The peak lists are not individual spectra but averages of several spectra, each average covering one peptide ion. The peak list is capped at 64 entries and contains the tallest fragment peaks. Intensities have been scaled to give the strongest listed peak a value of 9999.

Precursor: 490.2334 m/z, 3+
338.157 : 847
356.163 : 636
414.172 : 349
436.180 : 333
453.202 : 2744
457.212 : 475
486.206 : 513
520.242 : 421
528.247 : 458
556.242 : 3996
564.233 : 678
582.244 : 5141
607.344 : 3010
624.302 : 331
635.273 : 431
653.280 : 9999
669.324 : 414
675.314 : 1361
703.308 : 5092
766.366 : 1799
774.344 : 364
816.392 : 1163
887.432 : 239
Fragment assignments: 453.202 (y3), 582.244 (y4), 653.280 (y5), 766.366 (y6), 457.212 (y7(2+)), 356.163 (b3), 556.242 (b5), 703.308 (b6), 816.392 (b7), 887.432 (b8), 436.180 (y3-NH3), 564.233 (y4-H2O), 635.273 (y5-H2O), 338.157 (b3-H2O), 528.247 (a5), 675.314 (a6), 414.172 (FHE internal), 520.242 (AEYR internal)
Match: AFHEAFLAEYRD [0.99]
Elemental formula: C68H93N17O20; Bonds covered: 6 of 11; Residues whose order the peaks leave open: A1-H3, E4-A5, Y10-D12

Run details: Sample source (organism): Zea mays. For these spectra the fragmentation method was CID.